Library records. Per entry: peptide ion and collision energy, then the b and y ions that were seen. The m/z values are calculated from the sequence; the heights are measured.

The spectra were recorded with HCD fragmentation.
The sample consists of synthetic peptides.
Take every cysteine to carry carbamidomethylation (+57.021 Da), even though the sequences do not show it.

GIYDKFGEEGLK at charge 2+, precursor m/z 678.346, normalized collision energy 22
147.113 <130> (y1) / 171.113 <90> (b2) /
260.197 <40> (y2) / 317.218 <140> (y3) /
334.176 <90> (b3) / 446.261 <160> (y4) /
449.203 <170> (b4) / 454.248 <90> (y8^2) /
511.761 <50> (y9^2) / 577.298 <50> (b5) /
593.293 <999> (y10^2) / 632.325 <260> (y6) /
724.366 <170> (b6) / 779.393 <440> (y7) /
907.488 <220> (y8) / 910.430 <160> (b8) /
1022.515 <240> (y9) / 1039.473 <60> (b9) /
1096.495 <50> (b10) / 1185.579 <170> (y10) /
1209.579 <160> (b11)

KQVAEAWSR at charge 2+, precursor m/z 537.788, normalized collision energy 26
257.161 <74> (b2) / 262.151 <37> (y2) /
356.229 <148> (b3) / 448.230 <74> (y3) /
473.741 <74> (y8^2) / 519.267 <185> (y4) /
648.310 <148> (y5) / 719.347 <555> (y6) /
818.416 <999> (y7) / 946.474 <740> (y8)

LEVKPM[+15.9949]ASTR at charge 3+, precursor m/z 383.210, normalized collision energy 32
175.119 <73> (y1) / 243.134 <132> (b2) /
276.167 <29> (y2) / 339.666 <749> (y6^2) /
363.199 <118> (y3) / 403.713 <338> (y7^2) /
434.236 <206> (y4) / 453.247 <59> (y8^2) /
517.769 <44> (y9^2) / 581.271 <118> (y5) /
678.324 <999> (y6) / 806.419 <59> (y7)

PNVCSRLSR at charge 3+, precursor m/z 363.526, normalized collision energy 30
175.119 <90> (y1) / 212.103 <60> (b2) /
262.151 <30> (y2) / 309.688 <60> (y5^2) /
311.171 <10> (b3) / 375.235 <50> (y3) /
389.703 <140> (y6^2) / 439.237 <300> (y7^2) /
496.259 <999> (y8^2) / 778.399 <10> (y6)

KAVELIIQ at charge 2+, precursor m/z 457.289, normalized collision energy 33
147.076 <999> (y1) / 200.139 <10> (b2) /
260.160 <280> (y2) / 299.208 <60> (b3) /
428.250 <60> (b4) / 541.334 <250> (b5) /
654.419 <440> (b6) / 767.503 <90> (b7)

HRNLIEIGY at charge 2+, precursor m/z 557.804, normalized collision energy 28
182.081 <220> (y1) / 239.103 <350> (y2) /
261.151 <40> (b4^2) / 294.167 <30> (b2) /
317.693 <110> (b5^2) / 352.187 <100> (y3) /
382.214 <999> (b6^2) / 408.210 <10> (b3) /
438.756 <440> (b7^2) / 467.267 <360> (b8^2) /
481.229 <30> (y4) / 521.294 <60> (b4) /
634.378 <150> (b5) / 763.421 <440> (b6) /
876.505 <120> (b7) / 933.526 <80> (b8)

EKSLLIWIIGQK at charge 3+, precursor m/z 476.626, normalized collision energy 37
147.113 <260> (y1) / 258.145 <380> (b2) /
275.171 <110> (y2) / 332.193 <919> (y3) /
345.177 <50> (b3) / 445.277 <999> (y4) /
458.261 <100> (b4) / 558.361 <519> (y5) /
571.345 <170> (b5) / 684.429 <90> (b6) /
744.440 <280> (y6) / 857.524 <30> (y7) /
870.508 <30> (b7)

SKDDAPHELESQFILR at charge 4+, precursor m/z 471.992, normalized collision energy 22
175.119 <70> (y1) / 201.147 <70> (y3^2) /
216.134 <30> (b2) / 274.681 <160> (y4^2) /
288.203 <490> (y2) / 331.161 <10> (b3) /
338.711 <20> (y5^2) / 374.840 <20> (b10^3) /
382.227 <10> (y6^2) / 401.287 <759> (y3) /
403.851 <50> (b11^3) / 440.693 <60> (b8^2) /
446.188 <30> (b4) / 446.537 <20> (b12^3) /
495.560 <20> (b13^3) / 497.235 <190> (b9^2) /
517.225 <40> (b5) / 548.355 <999> (y4) /
561.757 <669> (b10^2) / 605.273 <529> (b11^2) /
614.278 <320> (b6) / 669.302 <629> (b12^2) /
676.414 <20> (y5) / 742.836 <200> (b13^2) /
751.337 <20> (b7) / 880.380 <10> (b8) /
1122.506 <10> (b10)

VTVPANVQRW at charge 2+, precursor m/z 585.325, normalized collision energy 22
201.123 <100> (b2) / 300.192 <30> (b3) /
361.198 <20> (y2) / 435.733 <899> (y7^2) /
483.280 <20> (b9^2) / 485.267 <330> (y8^2) /
489.257 <40> (y3) / 588.325 <20> (y4) /
702.368 <30> (y5) / 773.405 <40> (y6) /
870.458 <999> (y7) / 969.526 <90> (y8) /
1070.574 <20> (y9)

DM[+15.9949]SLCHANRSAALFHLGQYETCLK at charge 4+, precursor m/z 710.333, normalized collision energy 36
147.113 <999> (y1) / 260.197 <350> (y2) /
263.070 <549> (b2) / 350.102 <260> (b3) /
420.228 <300> (y3) / 521.275 <410> (y4) /
614.291 <50> (b16^3) / 624.806 <260> (y10^2) /
630.266 <230> (b11^2) / 633.298 <200> (b17^3) /
650.318 <260> (y5) / 665.785 <779> (b12^2) /
670.007 <140> (y17^3) / 698.340 <90> (y11^2) /
722.327 <549> (b13^2) / 739.372 <140> (y19^3) /
790.401 <90> (y13^2) / 792.716 <160> (y20^3) /
795.861 <300> (b14^2) / 813.381 <290> (y6) /
830.411 <180> (y21^3) / 859.421 <320> (y22^3) /
864.391 <80> (b15^2) / 941.440 <110> (y7) /
998.461 <809> (y8) / 1013.473 <100> (b18^2) /
1111.545 <230> (y9) / 1248.604 <80> (y10)

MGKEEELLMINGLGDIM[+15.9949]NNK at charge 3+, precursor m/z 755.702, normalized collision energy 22
147.113 <33> (y1) / 261.156 <33> (y2) /
317.164 <22> (b3) / 375.199 <55> (y3) /
404.187 <22> (y7^2) / 409.192 <22> (b7^2) /
460.729 <55> (y8^2) / 465.734 <110> (b8^2) /
489.240 <88> (y9^2) / 522.234 <121> (y4) /
531.254 <241> (b9^2) / 546.261 <154> (y10^2) /
575.249 <22> (b5) / 587.796 <209> (b10^2) /
602.803 <154> (y11^2) / 635.318 <99> (y5) /
644.817 <165> (b11^2) / 668.323 <99> (y12^2) /
673.328 <296> (b12^2) / 704.292 <44> (b6) /
724.865 <66> (y13^2) / 729.870 <165> (b13^2) /
750.345 <790> (y6) / 758.381 <44> (b14^2) /
781.407 <11> (y14^2) / 807.367 <999> (y7) /
815.894 <99> (b15^2) / 817.376 <121> (b7) /
872.436 <22> (b16^2) / 920.451 <110> (y8) /
930.460 <274> (b8) / 945.954 <33> (b17^2) /
977.472 <318> (y9) / 1059.997 <22> (b19^2) /
1061.501 <329> (b9) / 1091.515 <318> (y10) /
1174.585 <99> (b10) / 1204.599 <66> (y11) /
1288.628 <33> (b11) / 1335.640 <33> (y12) /
1345.649 <55> (b12)